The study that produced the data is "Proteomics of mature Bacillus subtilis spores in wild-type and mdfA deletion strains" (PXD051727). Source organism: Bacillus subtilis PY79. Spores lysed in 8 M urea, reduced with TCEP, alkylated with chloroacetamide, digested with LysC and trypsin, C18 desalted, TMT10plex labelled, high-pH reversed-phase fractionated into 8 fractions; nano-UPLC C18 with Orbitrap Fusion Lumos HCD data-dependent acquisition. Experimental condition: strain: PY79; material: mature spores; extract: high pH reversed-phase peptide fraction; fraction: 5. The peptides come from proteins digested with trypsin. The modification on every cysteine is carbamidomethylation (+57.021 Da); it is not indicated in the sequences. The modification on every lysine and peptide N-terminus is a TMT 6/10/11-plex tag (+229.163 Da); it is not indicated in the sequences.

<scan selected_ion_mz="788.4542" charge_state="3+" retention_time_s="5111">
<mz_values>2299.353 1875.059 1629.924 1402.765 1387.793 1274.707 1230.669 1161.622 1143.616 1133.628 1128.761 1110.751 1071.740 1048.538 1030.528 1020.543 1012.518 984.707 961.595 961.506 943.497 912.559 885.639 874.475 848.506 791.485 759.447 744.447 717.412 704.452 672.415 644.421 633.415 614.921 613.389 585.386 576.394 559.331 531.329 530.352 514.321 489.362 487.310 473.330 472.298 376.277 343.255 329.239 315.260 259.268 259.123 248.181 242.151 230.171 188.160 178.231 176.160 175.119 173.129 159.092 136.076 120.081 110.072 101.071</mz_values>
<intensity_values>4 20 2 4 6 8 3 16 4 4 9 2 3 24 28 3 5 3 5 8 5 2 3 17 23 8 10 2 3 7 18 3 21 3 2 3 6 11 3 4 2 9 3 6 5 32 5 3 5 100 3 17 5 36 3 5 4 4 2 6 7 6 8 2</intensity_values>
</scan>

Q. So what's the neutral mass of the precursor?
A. Neutral mass: 2362.341 Da; formula: (m/z − 1.00728) × 3.

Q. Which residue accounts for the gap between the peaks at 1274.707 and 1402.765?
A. The observed gap, 128.058, agrees with the residue mass of glutamine (Q), 128.059.

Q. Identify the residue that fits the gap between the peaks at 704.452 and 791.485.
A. The difference is 87.033, which corresponds to serine (S), residue mass 87.032.

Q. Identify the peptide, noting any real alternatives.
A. LESISN(deam)SSILQIGSAGSIK (confidence 99%)

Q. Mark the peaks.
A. 376.277 = y1, 489.362 = y2, 576.394 = y3, 633.415 = y4, 704.452 = y5, 791.485 = y6, 848.506 = y7, 961.595 = y8, 343.255 = b1, 472.298 = b2, 559.331 = b3, 672.415 = b4, 759.447 = b5, 874.475 = b6, 961.506 = b7, 1048.538 = b8, 1161.622 = b9, 1274.707 = b10, 1402.765 = b11, 943.497 = b7-H2O, 1030.528 = b8-H2O, 1143.616 = b9-H2O, 315.260 = a1, 644.421 = a4, 1020.543 = a8, 1133.628 = a9, 242.151 = int. LQ, 101.071 = Q immonium, 230.171 = intact tag

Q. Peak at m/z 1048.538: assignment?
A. m/z 1048.538: b8, the first 8 residues (LESISNSS), charge 1+.

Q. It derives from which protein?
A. Probable spore germination protein GerPB (gerPB, O06720), residues 16 to 34.